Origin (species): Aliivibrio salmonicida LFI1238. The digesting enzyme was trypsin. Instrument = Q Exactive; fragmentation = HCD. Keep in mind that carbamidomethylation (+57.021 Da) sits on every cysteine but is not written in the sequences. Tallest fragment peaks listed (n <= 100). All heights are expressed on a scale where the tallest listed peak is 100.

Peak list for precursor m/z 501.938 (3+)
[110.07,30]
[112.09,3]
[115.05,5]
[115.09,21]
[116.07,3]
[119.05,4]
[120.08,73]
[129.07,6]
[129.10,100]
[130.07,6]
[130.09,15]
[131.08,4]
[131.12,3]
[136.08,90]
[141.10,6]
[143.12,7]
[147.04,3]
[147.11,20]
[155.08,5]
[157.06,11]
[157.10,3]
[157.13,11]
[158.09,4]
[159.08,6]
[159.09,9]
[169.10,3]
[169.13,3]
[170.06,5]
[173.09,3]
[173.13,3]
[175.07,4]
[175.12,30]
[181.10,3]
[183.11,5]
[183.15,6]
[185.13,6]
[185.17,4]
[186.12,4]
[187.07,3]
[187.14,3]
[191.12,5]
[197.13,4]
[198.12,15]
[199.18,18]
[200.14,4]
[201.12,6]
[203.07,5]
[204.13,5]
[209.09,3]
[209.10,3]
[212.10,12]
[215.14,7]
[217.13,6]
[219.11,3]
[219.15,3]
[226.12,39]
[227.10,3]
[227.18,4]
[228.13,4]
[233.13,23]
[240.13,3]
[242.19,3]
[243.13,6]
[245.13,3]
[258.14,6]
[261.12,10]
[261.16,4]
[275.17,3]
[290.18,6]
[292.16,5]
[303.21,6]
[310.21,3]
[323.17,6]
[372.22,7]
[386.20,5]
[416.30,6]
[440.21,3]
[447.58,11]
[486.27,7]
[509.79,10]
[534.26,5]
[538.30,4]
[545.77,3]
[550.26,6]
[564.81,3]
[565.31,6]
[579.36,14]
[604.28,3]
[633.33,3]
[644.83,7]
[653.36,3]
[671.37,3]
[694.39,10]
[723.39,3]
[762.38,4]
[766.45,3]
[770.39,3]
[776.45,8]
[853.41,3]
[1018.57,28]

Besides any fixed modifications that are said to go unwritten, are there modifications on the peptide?
Negative.

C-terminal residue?
Arginine (R)

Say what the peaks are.
mz,ion
175.12,y1 +R
303.21,y2 +K
416.30,y3 +I
579.36,y4 +Y
290.18,y4(2+)
694.39,y5 +D
1018.57,y8 +PNI
509.79,y8(2+)
447.58,y11(3+) +PPQ
261.12,b2 +YP
158.09,y1-17
200.14,y3-17(2+)
564.81,y9-18(2+)
565.31,y9-17(2+)
233.13,a2
323.17,int PPQ
440.21,int PNID
534.26,int PPQPN
112.09,imm(R-17)
136.08,imm(Y)

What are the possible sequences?
YPPQPNIDYIKR, probability 99%